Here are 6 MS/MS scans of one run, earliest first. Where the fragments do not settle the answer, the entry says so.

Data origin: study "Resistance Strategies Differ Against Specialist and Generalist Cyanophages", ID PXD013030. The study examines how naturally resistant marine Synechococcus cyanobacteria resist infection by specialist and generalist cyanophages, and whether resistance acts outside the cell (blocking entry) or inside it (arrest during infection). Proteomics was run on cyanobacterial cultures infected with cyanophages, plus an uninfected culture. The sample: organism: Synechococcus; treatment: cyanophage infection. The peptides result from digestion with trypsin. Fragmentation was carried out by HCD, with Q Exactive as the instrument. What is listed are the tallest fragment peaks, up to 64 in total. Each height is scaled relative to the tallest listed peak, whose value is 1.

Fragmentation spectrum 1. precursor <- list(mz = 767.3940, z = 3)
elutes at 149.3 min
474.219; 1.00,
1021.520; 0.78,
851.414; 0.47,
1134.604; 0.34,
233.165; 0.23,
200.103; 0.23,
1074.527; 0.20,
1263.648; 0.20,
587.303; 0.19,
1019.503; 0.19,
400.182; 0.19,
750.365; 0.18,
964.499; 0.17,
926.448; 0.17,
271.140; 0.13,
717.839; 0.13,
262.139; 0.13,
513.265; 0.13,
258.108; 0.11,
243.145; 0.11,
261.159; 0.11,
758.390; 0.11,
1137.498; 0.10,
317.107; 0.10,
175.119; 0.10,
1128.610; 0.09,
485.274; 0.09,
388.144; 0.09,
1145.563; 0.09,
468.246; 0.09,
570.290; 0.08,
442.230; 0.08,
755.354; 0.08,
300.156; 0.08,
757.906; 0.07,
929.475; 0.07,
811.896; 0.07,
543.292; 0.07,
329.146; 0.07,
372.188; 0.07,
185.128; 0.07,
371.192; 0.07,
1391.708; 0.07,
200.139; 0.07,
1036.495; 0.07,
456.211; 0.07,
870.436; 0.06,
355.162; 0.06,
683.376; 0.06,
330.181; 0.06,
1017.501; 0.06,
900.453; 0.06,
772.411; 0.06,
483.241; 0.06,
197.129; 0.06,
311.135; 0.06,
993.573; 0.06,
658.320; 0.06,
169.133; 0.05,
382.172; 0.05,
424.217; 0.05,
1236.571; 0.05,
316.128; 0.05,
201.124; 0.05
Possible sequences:
1. FISVGTALSEGTVTSHLDHNGR with an M+2 precursor (confidence 90%)
Bonds covered: 7 of 21
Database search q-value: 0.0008
Residues whose order the peaks leave open: F1-I2, S3-V4, G5-A7, S9-V13, T14-D18, H19-G21
Fragment ions:
474.219; 1.00 none,
1021.520; 0.78 none,
851.414; 0.47 none,
1134.604; 0.34 none,
233.165; 0.23 a2+,
200.103; 0.23 none,
1074.527; 0.20 none,
1263.648; 0.20 none,
587.303; 0.19 none,
1019.503; 0.19 y20++,
400.182; 0.19 none,
750.365; 0.18 none,
964.499; 0.17 none,
926.448; 0.17 y18++,
271.140; 0.13 none,
717.839; 0.13 none,
262.139; 0.13 none,
513.265; 0.13 none,
258.108; 0.11 none,
243.145; 0.11 none,
261.159; 0.11 b2+,
758.390; 0.11 none,
1137.498; 0.10 none,
317.107; 0.10 none,
175.119; 0.10 y1+,
1128.610; 0.09 none,
485.274; 0.09 none,
388.144; 0.09 none,
1145.563; 0.09 none,
468.246; 0.09 none,
570.290; 0.08 none,
442.230; 0.08 none,
755.354; 0.08 y14++,
300.156; 0.08 none,
757.906; 0.07 none,
929.475; 0.07 none,
811.896; 0.07 y15++,
543.292; 0.07 none,
329.146; 0.07 none,
372.188; 0.07 none,
185.128; 0.07 none,
371.192; 0.07 none,
1391.708; 0.07 none,
200.139; 0.07 none,
1036.495; 0.07 y9+,
456.211; 0.07 none,
870.436; 0.06 none,
355.162; 0.06 none,
683.376; 0.06 none,
330.181; 0.06 b3-H2O+,
1017.501; 0.06 none,
900.453; 0.06 none,
772.411; 0.06 none,
483.241; 0.06 y4+,
197.129; 0.06 none,
311.135; 0.06 none,
993.573; 0.06 none,
658.320; 0.06 none,
169.133; 0.05 none,
382.172; 0.05 none,
424.217; 0.05 none,
1236.571; 0.05 none,
316.128; 0.05 none,
201.124; 0.05 none

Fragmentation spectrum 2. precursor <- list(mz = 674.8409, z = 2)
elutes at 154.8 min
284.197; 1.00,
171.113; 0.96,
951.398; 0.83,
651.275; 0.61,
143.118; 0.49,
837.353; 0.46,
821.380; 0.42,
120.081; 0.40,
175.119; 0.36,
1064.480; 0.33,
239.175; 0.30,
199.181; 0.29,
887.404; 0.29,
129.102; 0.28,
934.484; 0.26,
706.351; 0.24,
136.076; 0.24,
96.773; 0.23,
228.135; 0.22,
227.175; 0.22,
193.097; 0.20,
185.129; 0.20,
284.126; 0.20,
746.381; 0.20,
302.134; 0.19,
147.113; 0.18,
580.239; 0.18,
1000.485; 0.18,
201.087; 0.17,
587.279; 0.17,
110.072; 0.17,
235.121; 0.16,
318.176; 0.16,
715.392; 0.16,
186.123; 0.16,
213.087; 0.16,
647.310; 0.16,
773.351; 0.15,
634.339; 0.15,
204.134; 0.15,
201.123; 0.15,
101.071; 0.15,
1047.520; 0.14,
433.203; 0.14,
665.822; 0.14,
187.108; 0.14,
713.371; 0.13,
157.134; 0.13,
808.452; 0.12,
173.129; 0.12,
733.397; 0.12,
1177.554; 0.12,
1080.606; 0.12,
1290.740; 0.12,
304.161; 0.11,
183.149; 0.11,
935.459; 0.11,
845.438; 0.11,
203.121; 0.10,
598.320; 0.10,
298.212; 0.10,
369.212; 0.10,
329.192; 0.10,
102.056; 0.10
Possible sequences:
1. VALLNWAM(ox)DNGK with an M+1 precursor (confidence 99%)
Bonds covered: 10 of 11
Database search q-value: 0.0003
Residues whose order the peaks leave open: V1-A2
Fragment ions:
284.197; 1.00 b3+,
171.113; 0.96 b2+,
951.398; 0.83 y8+,
651.275; 0.61 y6+,
143.118; 0.49 a2+,
837.353; 0.46 y7+,
821.380; 0.42 none,
120.081; 0.40 none,
175.119; 0.36 none,
1064.480; 0.33 y9+,
239.175; 0.30 none,
199.181; 0.29 none,
887.404; 0.29 y8-CH4SO+,
129.102; 0.28 y1-H2O+,
934.484; 0.26 none,
706.351; 0.24 none,
136.076; 0.24 none,
96.773; 0.23 none,
228.135; 0.22 none,
227.175; 0.22 none,
193.097; 0.20 none,
185.129; 0.20 none,
284.126; 0.20 none,
746.381; 0.20 none,
302.134; 0.19 none,
147.113; 0.18 y1+,
580.239; 0.18 y5+,
1000.485; 0.18 y9-CH4SO+,
201.087; 0.17 none,
587.279; 0.17 y6-CH4SO+,
110.072; 0.17 none,
235.121; 0.16 none,
318.176; 0.16 y3+,
715.392; 0.16 none,
186.123; 0.16 y2-H2O+,
213.087; 0.16 none,
647.310; 0.16 none,
773.351; 0.15 y7-CH4SO+,
634.339; 0.15 none,
204.134; 0.15 y2+,
201.123; 0.15 none,
101.071; 0.15 none,
1047.520; 0.14 none,
433.203; 0.14 y4+,
665.822; 0.14 p-NH3++,
187.108; 0.14 y2-NH3+,
713.371; 0.13 none,
157.134; 0.13 none,
808.452; 0.12 none,
173.129; 0.12 none,
733.397; 0.12 none,
1177.554; 0.12 y10+,
1080.606; 0.12 none,
1290.740; 0.12 none,
304.161; 0.11 none,
183.149; 0.11 none,
935.459; 0.11 none,
845.438; 0.11 none,
203.121; 0.10 none,
598.320; 0.10 none,
298.212; 0.10 internal ALL,
369.212; 0.10 none,
329.192; 0.10 none,
102.056; 0.10 none

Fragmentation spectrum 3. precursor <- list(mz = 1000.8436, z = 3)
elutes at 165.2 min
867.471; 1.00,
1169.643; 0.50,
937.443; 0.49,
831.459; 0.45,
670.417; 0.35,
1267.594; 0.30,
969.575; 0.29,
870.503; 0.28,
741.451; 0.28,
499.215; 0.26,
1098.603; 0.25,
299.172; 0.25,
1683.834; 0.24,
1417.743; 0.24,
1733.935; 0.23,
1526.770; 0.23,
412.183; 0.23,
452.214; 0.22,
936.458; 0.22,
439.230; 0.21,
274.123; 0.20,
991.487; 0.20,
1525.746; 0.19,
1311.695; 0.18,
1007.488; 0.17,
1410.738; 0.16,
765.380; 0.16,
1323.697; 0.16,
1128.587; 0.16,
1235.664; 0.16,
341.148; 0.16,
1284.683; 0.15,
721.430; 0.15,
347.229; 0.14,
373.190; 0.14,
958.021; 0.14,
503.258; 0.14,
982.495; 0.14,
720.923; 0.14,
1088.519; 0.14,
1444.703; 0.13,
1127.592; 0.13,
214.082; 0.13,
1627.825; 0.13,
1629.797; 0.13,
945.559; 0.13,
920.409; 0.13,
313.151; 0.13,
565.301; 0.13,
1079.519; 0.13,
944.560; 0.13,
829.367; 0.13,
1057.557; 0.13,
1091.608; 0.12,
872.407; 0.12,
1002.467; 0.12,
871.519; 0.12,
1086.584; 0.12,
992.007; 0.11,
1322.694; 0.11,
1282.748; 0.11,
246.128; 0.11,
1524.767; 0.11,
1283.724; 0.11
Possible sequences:
1. (cam)-SSVPNEASPVNQPPEQIAEVEAPVVEVK (confidence 35%)
Fragment ions:
867.471; 1.00 y16++,
1169.643; 0.50 y11+,
937.443; 0.49 none,
831.459; 0.45 none,
670.417; 0.35 y6+,
1267.594; 0.30 b12+,
969.575; 0.29 y9+,
870.503; 0.28 y8+,
741.451; 0.28 y7+,
499.215; 0.26 internal PNEAS,
1098.603; 0.25 y10+,
299.172; 0.25 none,
1683.834; 0.24 none,
1417.743; 0.24 none,
1733.935; 0.23 y16+,
1526.770; 0.23 none,
412.183; 0.23 internal PNEA,
452.214; 0.22 internal QPPE,
936.458; 0.22 none,
439.230; 0.21 internal PVNQ,
274.123; 0.20 none,
991.487; 0.20 none,
1525.746; 0.19 none,
1311.695; 0.18 none,
1007.488; 0.17 b10-H2O+,
1410.738; 0.16 none,
765.380; 0.16 none,
1323.697; 0.16 none,
1128.587; 0.16 none,
1235.664; 0.16 none,
341.148; 0.16 internal PNE,
1284.683; 0.15 none,
721.430; 0.15 none,
347.229; 0.14 none,
373.190; 0.14 none,
958.021; 0.14 none,
503.258; 0.14 none,
982.495; 0.14 none,
720.923; 0.14 none,
1088.519; 0.14 none,
1444.703; 0.13 none,
1127.592; 0.13 none,
214.082; 0.13 b2-H2O+,
1627.825; 0.13 none,
1629.797; 0.13 none,
945.559; 0.13 none,
920.409; 0.13 none,
313.151; 0.13 b3-H2O+,
565.301; 0.13 internal PPEQI,
1079.519; 0.13 none,
944.560; 0.13 none,
829.367; 0.13 b8+,
1057.557; 0.13 none,
1091.608; 0.12 none,
872.407; 0.12 none,
1002.467; 0.12 none,
871.519; 0.12 none,
1086.584; 0.12 y20++,
992.007; 0.11 none,
1322.694; 0.11 none,
1282.748; 0.11 none,
246.128; 0.11 none,
1524.767; 0.11 none,
1283.724; 0.11 none

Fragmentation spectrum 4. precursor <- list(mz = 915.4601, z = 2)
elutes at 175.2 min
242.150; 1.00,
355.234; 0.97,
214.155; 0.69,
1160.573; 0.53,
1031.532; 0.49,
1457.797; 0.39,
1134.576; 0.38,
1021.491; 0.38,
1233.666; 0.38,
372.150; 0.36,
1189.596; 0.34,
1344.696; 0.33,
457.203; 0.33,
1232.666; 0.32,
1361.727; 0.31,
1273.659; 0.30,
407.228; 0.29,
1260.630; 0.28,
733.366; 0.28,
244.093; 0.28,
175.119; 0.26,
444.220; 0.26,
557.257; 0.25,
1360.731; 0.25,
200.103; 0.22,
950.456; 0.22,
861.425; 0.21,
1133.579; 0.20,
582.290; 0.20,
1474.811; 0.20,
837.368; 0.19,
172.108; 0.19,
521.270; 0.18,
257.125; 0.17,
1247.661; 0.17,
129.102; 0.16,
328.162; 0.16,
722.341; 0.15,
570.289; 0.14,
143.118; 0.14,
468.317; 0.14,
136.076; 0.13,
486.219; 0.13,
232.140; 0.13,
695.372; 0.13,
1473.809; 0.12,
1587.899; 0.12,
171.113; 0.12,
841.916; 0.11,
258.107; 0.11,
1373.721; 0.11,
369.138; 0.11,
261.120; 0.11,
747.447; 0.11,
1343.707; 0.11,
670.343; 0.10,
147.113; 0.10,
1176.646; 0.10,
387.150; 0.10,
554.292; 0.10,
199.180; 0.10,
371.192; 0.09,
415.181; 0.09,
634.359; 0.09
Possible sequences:
1. (cam)-AAGAELAGDEDLVETIAK (confidence 35%)
Fragment ions:
242.150; 1.00 none,
355.234; 0.97 none,
214.155; 0.69 none,
1160.573; 0.53 none,
1031.532; 0.49 none,
1457.797; 0.39 none,
1134.576; 0.38 none,
1021.491; 0.38 none,
1233.666; 0.38 none,
372.150; 0.36 none,
1189.596; 0.34 y11+,
1344.696; 0.33 none,
457.203; 0.33 b5+,
1232.666; 0.32 none,
1361.727; 0.31 none,
1273.659; 0.30 none,
407.228; 0.29 none,
1260.630; 0.28 y12+,
733.366; 0.28 none,
244.093; 0.28 none,
175.119; 0.26 none,
444.220; 0.26 none,
557.257; 0.25 none,
1360.731; 0.25 none,
200.103; 0.22 b2+,
950.456; 0.22 none,
861.425; 0.21 none,
1133.579; 0.20 none,
582.290; 0.20 none,
1474.811; 0.20 none,
837.368; 0.19 none,
172.108; 0.19 a2+,
521.270; 0.18 none,
257.125; 0.17 b3+,
1247.661; 0.17 none,
129.102; 0.16 y1-H2O+,
328.162; 0.16 b4+,
722.341; 0.15 none,
570.289; 0.14 b6+,
143.118; 0.14 none,
468.317; 0.14 none,
136.076; 0.13 none,
486.219; 0.13 none,
232.140; 0.13 none,
695.372; 0.13 none,
1473.809; 0.12 none,
1587.899; 0.12 none,
171.113; 0.12 none,
841.916; 0.11 none,
258.107; 0.11 none,
1373.721; 0.11 y13+,
369.138; 0.11 none,
261.120; 0.11 none,
747.447; 0.11 none,
1343.707; 0.11 none,
670.343; 0.10 none,
147.113; 0.10 y1+,
1176.646; 0.10 none,
387.150; 0.10 none,
554.292; 0.10 none,
199.180; 0.10 none,
371.192; 0.09 none,
415.181; 0.09 none,
634.359; 0.09 none

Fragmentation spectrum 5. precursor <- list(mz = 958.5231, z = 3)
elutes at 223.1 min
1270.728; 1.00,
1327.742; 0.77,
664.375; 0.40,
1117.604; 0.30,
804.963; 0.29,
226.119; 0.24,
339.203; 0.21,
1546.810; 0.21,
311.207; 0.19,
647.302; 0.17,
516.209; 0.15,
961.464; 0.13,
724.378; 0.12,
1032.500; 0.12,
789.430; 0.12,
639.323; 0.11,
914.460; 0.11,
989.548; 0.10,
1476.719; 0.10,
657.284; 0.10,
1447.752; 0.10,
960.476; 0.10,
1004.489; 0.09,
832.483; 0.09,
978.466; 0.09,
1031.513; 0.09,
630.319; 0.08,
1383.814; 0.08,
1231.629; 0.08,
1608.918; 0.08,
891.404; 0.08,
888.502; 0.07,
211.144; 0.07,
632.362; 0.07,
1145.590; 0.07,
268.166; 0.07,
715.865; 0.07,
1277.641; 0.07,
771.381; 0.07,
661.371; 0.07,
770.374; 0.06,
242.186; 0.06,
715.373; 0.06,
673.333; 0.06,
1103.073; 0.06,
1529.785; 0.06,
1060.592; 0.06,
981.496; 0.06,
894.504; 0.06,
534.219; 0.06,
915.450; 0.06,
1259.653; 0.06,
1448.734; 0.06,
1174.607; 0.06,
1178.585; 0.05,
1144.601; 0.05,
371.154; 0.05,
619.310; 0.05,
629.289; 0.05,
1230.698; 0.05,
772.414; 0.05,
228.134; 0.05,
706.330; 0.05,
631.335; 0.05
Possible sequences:
1. VLNGLK(cm)ETYNSLGVPIGATVQAIQAMK (confidence 35%)
Fragment ions:
1270.728; 1.00 none,
1327.742; 0.77 y13+,
664.375; 0.40 y13++,
1117.604; 0.30 y11+,
804.963; 0.29 none,
226.119; 0.24 none,
339.203; 0.21 internal PIGA,
1546.810; 0.21 b14+,
311.207; 0.19 none,
647.302; 0.17 none,
516.209; 0.15 none,
961.464; 0.13 none,
724.378; 0.12 b13++,
1032.500; 0.12 none,
789.430; 0.12 y7+,
639.323; 0.11 b11++,
914.460; 0.11 none,
989.548; 0.10 y9+,
1476.719; 0.10 none,
657.284; 0.10 none,
1447.752; 0.10 b13+,
960.476; 0.10 none,
1004.489; 0.09 none,
832.483; 0.09 none,
978.466; 0.09 none,
1031.513; 0.09 none,
630.319; 0.08 b11-H2O++,
1383.814; 0.08 none,
1231.629; 0.08 none,
1608.918; 0.08 none,
891.404; 0.08 none,
888.502; 0.07 y8+,
211.144; 0.07 none,
632.362; 0.07 none,
1145.590; 0.07 none,
268.166; 0.07 internal PIG,
715.865; 0.07 b13-NH3++,
1277.641; 0.07 b11+,
771.381; 0.07 none,
661.371; 0.07 y6+,
770.374; 0.06 none,
242.186; 0.06 none,
715.373; 0.06 b13-H2O++,
673.333; 0.06 none,
1103.073; 0.06 none,
1529.785; 0.06 b14-NH3+,
1060.592; 0.06 y10+,
981.496; 0.06 none,
894.504; 0.06 none,
534.219; 0.06 none,
915.450; 0.06 none,
1259.653; 0.06 none,
1448.734; 0.06 none,
1174.607; 0.06 none,
1178.585; 0.05 none,
1144.601; 0.05 none,
371.154; 0.05 none,
619.310; 0.05 none,
629.289; 0.05 none,
1230.698; 0.05 y12+,
772.414; 0.05 none,
228.134; 0.05 none,
706.330; 0.05 none,
631.335; 0.05 none

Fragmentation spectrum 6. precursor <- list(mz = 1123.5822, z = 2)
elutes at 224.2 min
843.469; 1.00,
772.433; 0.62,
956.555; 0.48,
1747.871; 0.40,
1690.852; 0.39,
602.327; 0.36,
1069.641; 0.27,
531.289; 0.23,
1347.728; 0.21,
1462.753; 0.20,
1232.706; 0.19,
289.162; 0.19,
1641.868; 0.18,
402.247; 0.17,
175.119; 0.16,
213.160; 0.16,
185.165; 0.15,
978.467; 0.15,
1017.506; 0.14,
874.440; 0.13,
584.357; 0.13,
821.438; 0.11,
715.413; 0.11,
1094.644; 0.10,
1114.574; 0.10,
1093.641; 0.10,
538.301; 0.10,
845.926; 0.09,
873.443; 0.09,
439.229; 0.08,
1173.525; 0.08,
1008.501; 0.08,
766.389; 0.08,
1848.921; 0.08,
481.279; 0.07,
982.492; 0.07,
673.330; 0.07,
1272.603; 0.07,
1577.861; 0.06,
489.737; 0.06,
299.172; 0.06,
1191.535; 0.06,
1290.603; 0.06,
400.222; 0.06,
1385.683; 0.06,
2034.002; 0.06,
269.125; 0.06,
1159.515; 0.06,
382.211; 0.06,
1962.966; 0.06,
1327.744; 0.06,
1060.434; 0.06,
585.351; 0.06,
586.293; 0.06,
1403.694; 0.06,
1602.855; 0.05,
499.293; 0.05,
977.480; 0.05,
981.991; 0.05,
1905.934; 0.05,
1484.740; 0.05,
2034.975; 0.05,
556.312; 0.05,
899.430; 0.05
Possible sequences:
1. LVAGGTGPMDDYLIAGLAEINR (confidence 99%)
Bonds covered: 19 of 21
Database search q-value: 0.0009
Peptide ends: one end was not made by the enzyme
Residues whose order the peaks leave open: L1-V2, P8-M9
Fragment ions:
843.469; 1.00 y8+,
772.433; 0.62 y7+,
956.555; 0.48 y9+,
1747.871; 0.40 y16+,
1690.852; 0.39 y15+,
602.327; 0.36 y5+,
1069.641; 0.27 y10+,
531.289; 0.23 y4+,
1347.728; 0.21 y12+,
1462.753; 0.20 y13+,
1232.706; 0.19 y11+,
289.162; 0.19 y2+,
1641.868; 0.18 none,
402.247; 0.17 y3+,
175.119; 0.16 y1+,
213.160; 0.16 b2+,
185.165; 0.15 a2+,
978.467; 0.15 none,
1017.506; 0.14 y20++,
874.440; 0.13 y16++,
584.357; 0.13 none,
821.438; 0.11 none,
715.413; 0.11 y6+,
1094.644; 0.10 none,
1114.574; 0.10 p-H2O++,
1093.641; 0.10 none,
538.301; 0.10 b7-H2O+,
845.926; 0.09 y15++,
873.443; 0.09 none,
439.229; 0.08 none,
1173.525; 0.08 none,
1008.501; 0.08 y20-H2O++,
766.389; 0.08 b9-H2O+,
1848.921; 0.08 y17+,
481.279; 0.07 b6-H2O+,
982.492; 0.07 y19++ iso1,
673.330; 0.07 none,
1272.603; 0.07 b13-H2O+,
1577.861; 0.06 none,
489.737; 0.06 none,
299.172; 0.06 none,
1191.535; 0.06 none,
1290.603; 0.06 b13+,
400.222; 0.06 none,
1385.683; 0.06 b14-H2O+,
2034.002; 0.06 y20+,
269.125; 0.06 none,
1159.515; 0.06 b12-H2O+,
382.211; 0.06 none,
1962.966; 0.06 y19+,
1327.744; 0.06 none,
1060.434; 0.06 none,
585.351; 0.06 none,
586.293; 0.06 none,
1403.694; 0.06 b14+,
1602.855; 0.05 none,
499.293; 0.05 b6+,
977.480; 0.05 none,
981.991; 0.05 y19++,
1905.934; 0.05 y18+,
1484.740; 0.05 none,
2034.975; 0.05 none,
556.312; 0.05 b7+,
899.430; 0.05 b10+